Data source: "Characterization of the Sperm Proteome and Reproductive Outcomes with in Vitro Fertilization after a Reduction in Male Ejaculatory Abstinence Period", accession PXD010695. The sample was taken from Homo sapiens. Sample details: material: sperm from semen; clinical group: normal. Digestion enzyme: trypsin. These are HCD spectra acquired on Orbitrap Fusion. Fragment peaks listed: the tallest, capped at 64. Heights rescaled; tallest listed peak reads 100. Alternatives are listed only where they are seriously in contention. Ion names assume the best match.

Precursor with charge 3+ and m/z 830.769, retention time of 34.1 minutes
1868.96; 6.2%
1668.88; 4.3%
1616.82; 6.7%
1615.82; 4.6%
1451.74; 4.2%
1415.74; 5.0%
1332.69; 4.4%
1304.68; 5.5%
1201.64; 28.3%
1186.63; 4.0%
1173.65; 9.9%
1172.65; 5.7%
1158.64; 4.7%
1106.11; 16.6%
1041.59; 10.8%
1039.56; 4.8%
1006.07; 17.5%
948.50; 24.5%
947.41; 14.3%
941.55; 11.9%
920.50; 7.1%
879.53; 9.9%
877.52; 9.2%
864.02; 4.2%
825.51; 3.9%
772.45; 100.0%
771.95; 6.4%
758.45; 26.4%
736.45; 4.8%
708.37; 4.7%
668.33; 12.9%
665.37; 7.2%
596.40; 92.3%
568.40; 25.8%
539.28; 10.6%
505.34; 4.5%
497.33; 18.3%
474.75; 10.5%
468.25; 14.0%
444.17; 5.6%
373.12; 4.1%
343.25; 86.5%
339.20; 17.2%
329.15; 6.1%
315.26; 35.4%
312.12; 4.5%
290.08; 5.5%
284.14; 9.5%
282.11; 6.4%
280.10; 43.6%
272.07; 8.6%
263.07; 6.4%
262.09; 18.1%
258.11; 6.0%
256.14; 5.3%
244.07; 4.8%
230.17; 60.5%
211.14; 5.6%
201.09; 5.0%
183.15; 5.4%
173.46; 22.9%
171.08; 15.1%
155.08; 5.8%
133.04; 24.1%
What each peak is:
- Imm-C(cam), 133.04
- int. PG, 155.08
- int. PL-CO, 183.15
- int. EA, 201.09
- int. PL, 211.14
- whole tag, 230.17
- int. PW-CO, 256.14
- int. QE, 258.11
- y(2)-H2O, 262.09
- int. EC(cam)-H2O, 272.07
- y(2), 280.10
- int. PW, 284.14
- int. EC(cam), 290.08
- a(1), 315.26
- int. QEA, 329.15
- int. PLQ, 339.20
- b(1), 343.25
- int. PWC(cam), 444.17
- int. PLQE, 468.25
- b(3), 497.33
- int. FK(tmt), 505.34
- int. PLQEA, 539.28
- a(4), 568.40
- b(4), 596.40
- int. C(cam)FK(tmt), 665.37
- int. PLQEAE, 668.33
- b(9)^2+, 772.45
- b(11)^2+, 877.52
- b(6), 879.53
- b(12)^2+, 941.55
- y(8), 947.41
- int. PWC(cam)FK(tmt), 948.50
- b(13)^2+, 1006.07
- b(7), 1039.56
- b(14)^2+, 1041.59
- b(15)^2+, 1106.11
- a(8), 1158.64
- b(8), 1186.63
- y(9), 1304.68
- y(10), 1451.74
Putative peptide: (tmt)-IPGVPWC(cam)FK(tmt)PLQEAEC(cam)T
How sure: confident, 99%
Modifications: a TMT 6/10/11-plex tag on the N-terminus, carbamidomethylation on C7, a TMT 6/10/11-plex tag on K9 and carbamidomethylation on C16
Formula: C108[13C]8H178N24[15N]2O30S2
Calculated monoisotopic mass: 2489.2853 Da
Matched intensity: 79%
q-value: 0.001
From protein: Trefoil factor 3 (TFF3, Q07654)
Organism: Homo sapiens
Order not shown by the fragments: P2-G3, P5-W6, P10-L11, C16-T17